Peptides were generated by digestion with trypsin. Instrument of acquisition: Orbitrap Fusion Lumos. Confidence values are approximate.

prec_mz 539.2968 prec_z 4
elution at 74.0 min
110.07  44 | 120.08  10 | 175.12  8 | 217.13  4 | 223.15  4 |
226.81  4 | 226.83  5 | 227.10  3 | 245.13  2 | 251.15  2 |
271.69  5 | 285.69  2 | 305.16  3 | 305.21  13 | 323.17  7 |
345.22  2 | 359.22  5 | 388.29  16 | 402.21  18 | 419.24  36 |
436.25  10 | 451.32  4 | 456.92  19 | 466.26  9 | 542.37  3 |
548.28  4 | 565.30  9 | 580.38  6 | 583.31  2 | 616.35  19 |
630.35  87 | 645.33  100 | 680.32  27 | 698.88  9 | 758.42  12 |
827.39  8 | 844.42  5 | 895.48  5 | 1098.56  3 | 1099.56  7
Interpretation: [+304.2071]-MEN[+0.9840]FK[+304.2071]HLPEPFR
Posterior probability: 0.99
Precursor mass error: -0.4 ppm | Explained intensity: 81% | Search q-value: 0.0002
Peak annotations:
110.07	H immonium
120.08	F immonium
175.12	y_1
217.13	int PF-28
223.15	int HL-28
227.10	int PE
245.13	int PF
251.15	int HL
305.16	y_2-17
305.21	cleaved tag
323.17	y_5^2+
402.21	y_3-17
419.24	y_3
436.25	b_1
466.26	b_6^3+
548.28	y_4
565.30	b_2
580.38	int FK[+304.2071]
630.35	b_5^2+
645.33	y_5
680.32	b_3
698.88	b_6^2+
758.42	y_6
827.39	b_4
895.48	y_7